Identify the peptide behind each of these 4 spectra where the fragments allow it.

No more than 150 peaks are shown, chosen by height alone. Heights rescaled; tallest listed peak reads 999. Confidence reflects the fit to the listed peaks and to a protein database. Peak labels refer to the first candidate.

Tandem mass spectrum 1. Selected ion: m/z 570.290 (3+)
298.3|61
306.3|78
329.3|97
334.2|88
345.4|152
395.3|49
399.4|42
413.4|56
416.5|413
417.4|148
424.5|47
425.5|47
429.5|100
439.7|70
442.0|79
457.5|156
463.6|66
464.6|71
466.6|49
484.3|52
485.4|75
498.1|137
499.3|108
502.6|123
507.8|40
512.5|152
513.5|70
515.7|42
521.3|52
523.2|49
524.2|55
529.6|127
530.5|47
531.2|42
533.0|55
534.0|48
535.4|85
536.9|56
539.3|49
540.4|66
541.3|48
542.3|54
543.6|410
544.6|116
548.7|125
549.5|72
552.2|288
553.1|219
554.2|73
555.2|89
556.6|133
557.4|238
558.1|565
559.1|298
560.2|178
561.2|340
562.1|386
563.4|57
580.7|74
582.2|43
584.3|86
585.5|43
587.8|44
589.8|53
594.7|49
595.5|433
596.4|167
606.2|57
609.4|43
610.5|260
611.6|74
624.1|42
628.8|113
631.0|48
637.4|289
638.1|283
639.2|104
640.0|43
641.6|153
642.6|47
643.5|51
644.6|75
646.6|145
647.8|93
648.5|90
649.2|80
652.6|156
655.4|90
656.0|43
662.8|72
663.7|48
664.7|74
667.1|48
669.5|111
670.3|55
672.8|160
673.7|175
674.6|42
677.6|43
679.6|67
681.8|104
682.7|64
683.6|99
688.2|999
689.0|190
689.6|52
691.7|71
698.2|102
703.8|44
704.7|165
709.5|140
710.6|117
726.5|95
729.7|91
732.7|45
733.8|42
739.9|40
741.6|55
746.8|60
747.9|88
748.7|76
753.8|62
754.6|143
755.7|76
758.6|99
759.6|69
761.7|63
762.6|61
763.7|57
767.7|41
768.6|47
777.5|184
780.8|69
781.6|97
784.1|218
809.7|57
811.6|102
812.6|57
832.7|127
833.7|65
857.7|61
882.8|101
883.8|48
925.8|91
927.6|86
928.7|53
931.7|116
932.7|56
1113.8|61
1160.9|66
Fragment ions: 498.1 y4 | 595.5 y5 +P | 552.2 y9^2+ | 652.6 y11^2+ +SI | 688.2 y12^2+ +A | 334.2 b2 +FW | 927.6 b8 | 557.4 b9^2+ +W | 655.4 b11^2+ +PV | 596.4 y5 iso1 | 928.7 b8 iso1
Assignment: FWASIHNAWPVSHR isolated at M+1 (high, 98%)
Molecular formula: C81H110N24O18
Cleavages seen: 7 of 13
Observed mass: 1707.848 Da (M+1 peak)
Order not shown by the fragments: F1-W2, S4-I5, H6-A8, S12-R14

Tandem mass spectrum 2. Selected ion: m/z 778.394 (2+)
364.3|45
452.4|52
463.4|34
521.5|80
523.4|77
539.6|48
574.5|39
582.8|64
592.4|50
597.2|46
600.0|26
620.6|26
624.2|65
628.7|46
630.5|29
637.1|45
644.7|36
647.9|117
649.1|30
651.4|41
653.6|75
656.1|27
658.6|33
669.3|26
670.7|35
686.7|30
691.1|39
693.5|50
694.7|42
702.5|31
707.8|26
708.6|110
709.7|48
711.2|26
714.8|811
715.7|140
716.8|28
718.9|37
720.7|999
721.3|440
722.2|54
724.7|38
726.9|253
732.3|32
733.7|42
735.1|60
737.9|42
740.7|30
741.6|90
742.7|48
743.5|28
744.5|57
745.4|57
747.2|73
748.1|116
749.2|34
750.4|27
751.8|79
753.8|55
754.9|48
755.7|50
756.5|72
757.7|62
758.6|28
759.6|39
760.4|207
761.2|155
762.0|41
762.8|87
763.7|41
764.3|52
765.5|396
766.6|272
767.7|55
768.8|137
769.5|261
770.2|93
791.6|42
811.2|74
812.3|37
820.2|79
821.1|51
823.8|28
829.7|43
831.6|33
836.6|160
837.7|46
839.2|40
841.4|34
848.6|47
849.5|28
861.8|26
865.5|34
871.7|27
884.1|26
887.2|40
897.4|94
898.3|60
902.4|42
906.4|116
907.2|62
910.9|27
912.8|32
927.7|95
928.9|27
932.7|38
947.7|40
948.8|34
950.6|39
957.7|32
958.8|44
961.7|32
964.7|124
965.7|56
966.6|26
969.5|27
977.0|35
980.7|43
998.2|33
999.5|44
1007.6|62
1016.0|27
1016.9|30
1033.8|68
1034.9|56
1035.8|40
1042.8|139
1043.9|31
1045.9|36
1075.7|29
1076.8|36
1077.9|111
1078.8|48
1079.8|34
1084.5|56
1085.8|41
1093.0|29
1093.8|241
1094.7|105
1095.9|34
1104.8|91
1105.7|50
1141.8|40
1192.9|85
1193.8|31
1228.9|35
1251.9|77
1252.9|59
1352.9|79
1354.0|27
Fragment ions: 452.4 y4 | 523.4 y5 +A | 708.6 y7 +GQ | 765.5 y8 +G | 836.6 y9 +A | 964.7 y10 +Q | 1093.8 y11 +E | 1192.9 y12 +V | 463.4 b4 | 592.4 b5 +E | 720.7 b6 +Q | 791.6 b7 +A | 848.6 b8 +G | 1033.8 b10 +GQ | 1104.8 b11 +A | 1251.9 b12 +F | 1352.9 b13 +T | 574.5 b5-18 | 702.5 b6-18 | 831.6 b8-17 | 769.5 precursor-18^2+ | 709.7 y7 iso1 | 837.7 y9 iso1 | 849.5 b8 iso1 | 965.7 y10 iso1 | 1034.9 b10 iso1 | 1094.7 y11 iso1 | 1105.7 b11 iso1 | 1193.8 y12 iso1 | 1252.9 b12 iso1 | 1354.0 b13 iso1
Assignment: SYLVEQAGGQAFTGK (high, 99%)
Molecular formula: C69H106N18O23
Cleavages seen: 10 of 14
Observed mass: 1554.773 Da
Peptide ends: one end was not made by the enzyme
Order not shown by the fragments: S1-L3, G9-Q10, G14-K15

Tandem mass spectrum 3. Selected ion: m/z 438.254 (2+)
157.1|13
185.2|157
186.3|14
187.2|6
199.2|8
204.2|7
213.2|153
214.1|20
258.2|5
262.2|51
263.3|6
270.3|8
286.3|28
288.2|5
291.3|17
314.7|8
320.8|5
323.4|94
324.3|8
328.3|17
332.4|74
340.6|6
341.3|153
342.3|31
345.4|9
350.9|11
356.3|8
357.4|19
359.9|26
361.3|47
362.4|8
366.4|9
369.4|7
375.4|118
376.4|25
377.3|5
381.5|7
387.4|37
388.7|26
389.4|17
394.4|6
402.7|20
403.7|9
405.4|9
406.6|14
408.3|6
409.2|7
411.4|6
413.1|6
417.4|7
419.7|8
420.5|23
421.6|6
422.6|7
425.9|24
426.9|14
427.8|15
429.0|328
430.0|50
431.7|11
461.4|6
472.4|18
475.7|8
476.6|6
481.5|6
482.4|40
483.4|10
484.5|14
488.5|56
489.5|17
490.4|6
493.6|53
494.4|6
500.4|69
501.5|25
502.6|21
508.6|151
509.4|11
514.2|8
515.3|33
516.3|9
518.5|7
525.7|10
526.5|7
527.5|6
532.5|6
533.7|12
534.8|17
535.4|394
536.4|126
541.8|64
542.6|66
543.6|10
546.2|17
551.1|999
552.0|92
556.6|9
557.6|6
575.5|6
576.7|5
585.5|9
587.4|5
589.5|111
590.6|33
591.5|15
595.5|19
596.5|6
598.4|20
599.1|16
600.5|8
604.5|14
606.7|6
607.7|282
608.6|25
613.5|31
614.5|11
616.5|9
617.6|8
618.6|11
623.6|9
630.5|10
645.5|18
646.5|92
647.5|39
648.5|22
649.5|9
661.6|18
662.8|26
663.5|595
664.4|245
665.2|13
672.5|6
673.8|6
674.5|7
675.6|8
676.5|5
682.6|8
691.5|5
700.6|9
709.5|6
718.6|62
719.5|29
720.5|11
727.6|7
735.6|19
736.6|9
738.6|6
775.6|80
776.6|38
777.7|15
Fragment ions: 262.2 y2 +SR | 375.4 y3 +L | 488.5 y4 +I | 589.5 y5 +T | 718.6 y6 +E | 359.9 y6^2+ | 775.6 y7 +G | 286.3 b3 +VGE | 387.4 b4 +T | 500.4 b5 +I | 613.5 b6 +L | 482.4 b5-18 | 429.0 precursor-18^2+ | 376.4 y3 iso1 | 483.4 b5-18 iso1 | 489.5 y4 iso1 | 501.5 b5 iso1 | 590.6 y5 iso1 | 614.5 b6 iso1 | 719.5 y6 iso1 | 776.6 y7 iso1
Assignment: VGETILSR isolated at M+1 (medium, 80%) or something else (very low, 20%)
Observed mass: 874.493 Da (M+1 peak)

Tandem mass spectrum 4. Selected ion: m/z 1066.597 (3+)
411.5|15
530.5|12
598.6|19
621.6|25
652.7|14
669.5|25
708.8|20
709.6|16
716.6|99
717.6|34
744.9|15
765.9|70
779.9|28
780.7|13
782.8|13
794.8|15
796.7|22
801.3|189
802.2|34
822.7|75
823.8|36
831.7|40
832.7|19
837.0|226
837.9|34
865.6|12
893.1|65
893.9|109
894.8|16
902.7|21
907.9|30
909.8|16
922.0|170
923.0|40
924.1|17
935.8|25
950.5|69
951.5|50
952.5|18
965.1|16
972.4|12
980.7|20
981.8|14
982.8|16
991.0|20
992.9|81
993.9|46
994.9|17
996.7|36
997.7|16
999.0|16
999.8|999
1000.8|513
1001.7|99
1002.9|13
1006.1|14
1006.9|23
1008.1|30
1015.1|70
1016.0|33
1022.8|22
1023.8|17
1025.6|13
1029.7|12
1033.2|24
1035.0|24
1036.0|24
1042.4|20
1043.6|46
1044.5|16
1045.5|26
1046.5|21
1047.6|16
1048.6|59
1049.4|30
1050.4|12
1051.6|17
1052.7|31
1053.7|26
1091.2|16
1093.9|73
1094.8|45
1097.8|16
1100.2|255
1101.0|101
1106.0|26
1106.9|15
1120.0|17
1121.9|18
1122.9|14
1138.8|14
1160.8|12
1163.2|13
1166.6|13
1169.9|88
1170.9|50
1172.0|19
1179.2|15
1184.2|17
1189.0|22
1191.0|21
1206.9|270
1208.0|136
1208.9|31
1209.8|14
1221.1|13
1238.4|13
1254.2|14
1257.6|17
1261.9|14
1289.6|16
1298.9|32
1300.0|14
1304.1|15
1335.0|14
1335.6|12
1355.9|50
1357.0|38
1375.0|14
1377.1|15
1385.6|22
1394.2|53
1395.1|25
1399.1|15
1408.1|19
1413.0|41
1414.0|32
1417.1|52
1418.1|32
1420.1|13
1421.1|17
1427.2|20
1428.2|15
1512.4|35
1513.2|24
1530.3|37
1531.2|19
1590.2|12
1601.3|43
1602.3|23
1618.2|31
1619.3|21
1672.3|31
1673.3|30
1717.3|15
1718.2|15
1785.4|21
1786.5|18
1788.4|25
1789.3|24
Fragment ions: 716.6 y6 | 831.7 y7 +D | 902.7 y8 +A | 999.8 y9 +P | 1169.9 y11 +VA | 1298.9 y12 +E | 1355.9 y13 +G | 1413.0 y14 +G | 621.6 b6 | 779.9 b8 +SA | 837.0 b17^2+ | 893.9 b18^2+ +L | 1100.2 b23^2+ | 1191.0 b12-17 | 717.6 y6 iso1 | 780.7 b8 iso1 | 832.7 y7 iso1 | 1000.8 y9 iso1 | 1170.9 y11 iso1 | 1300.0 y12 iso1 | 1357.0 y13 iso1 | 1414.0 y14 iso1
Assignment: ILALPISAQ(deam)DALPILAALGGEVAPADWQGGLR (medium, 65%) or something else (very low, 35%)
Observed mass: 3196.769 Da

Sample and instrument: The sample was sourced from Selaginella moellendorffii. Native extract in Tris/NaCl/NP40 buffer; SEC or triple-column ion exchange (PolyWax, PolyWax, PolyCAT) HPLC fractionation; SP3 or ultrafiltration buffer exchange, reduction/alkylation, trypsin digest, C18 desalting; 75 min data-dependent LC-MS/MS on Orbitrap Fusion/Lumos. The proteins underwent trypsin digestion. These spectra were measured on Orbitrap Fusion Lumos. The fragment scans are low resolution (about ±0.5 m/z).